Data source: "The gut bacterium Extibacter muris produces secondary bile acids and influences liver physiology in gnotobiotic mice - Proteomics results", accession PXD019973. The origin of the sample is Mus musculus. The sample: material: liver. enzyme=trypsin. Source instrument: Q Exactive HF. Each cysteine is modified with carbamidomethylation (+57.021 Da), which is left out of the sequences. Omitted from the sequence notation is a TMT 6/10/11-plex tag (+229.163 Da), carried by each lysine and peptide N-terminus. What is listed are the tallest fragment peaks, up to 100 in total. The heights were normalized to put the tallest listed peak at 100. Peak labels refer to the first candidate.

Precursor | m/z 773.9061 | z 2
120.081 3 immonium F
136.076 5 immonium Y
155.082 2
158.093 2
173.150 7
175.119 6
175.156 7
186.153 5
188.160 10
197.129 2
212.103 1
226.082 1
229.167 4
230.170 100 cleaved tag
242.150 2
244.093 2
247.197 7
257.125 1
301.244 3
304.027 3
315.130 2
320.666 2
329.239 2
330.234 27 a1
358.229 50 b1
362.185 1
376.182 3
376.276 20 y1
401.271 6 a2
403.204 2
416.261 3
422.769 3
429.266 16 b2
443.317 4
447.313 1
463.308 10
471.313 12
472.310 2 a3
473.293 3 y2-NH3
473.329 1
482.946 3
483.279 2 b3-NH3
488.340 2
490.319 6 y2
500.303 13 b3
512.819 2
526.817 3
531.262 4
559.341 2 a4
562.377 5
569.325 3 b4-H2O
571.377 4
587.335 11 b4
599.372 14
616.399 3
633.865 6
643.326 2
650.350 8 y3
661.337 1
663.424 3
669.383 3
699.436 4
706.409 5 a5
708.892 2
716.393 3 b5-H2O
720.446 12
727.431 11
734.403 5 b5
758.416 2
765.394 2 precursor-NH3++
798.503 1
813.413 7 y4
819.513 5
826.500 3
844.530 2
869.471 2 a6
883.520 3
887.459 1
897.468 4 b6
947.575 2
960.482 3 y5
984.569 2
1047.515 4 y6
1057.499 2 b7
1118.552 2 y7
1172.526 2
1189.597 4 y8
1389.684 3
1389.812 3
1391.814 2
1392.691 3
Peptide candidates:
1. QAASFYCNK, 0.99
Mods: only the fixed ones | Precursor mass error: -2.5 ppm | Intensity explained: 59% | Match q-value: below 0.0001 | Source protein: 4-hydroxyphenylpyruvate dioxygenase (Hpd, P49429) | Residues: 31-39 | Precursor neutral mass: 1545.798 Da
Looks chimeric with: QLQQVGTVSK, 2+, precursor 773.47. Ions: 463.308 (y2); 471.313 (b2); 562.377 (y3); 599.372 (b3); 663.424 (y4); 720.446 (y5); 727.431 (b4); 819.513 (y6); 826.500 (b5); 883.520 (b6); 947.575 (y7); 984.569 (b7)